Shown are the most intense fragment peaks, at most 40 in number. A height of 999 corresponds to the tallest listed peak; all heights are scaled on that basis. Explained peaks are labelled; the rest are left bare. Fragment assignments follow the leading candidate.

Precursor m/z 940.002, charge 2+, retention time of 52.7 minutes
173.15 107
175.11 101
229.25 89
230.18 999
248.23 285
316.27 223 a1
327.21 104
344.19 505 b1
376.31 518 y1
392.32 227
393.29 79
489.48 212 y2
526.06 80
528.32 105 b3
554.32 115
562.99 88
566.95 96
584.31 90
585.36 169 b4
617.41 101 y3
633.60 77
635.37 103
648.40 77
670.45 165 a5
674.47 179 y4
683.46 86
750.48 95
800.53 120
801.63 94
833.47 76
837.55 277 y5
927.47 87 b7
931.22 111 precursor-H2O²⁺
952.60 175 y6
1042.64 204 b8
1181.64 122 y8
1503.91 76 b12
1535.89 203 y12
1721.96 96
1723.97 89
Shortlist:
1. (tmt)-NPSGINDDYGQLK(tmt) (prob. 0.99)
Intensity explained: 50%
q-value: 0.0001
Organism: Homo sapiens
Neutral mass: 1877.989 Da
Order taken from the database: P2-S3, N6-D7

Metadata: The biological source of the sample is Homo sapiens. Cleaved with trypsin. MS instrument: Orbitrap Fusion | fragmentation: HCD. Fragment tolerance: 0.5 m/z.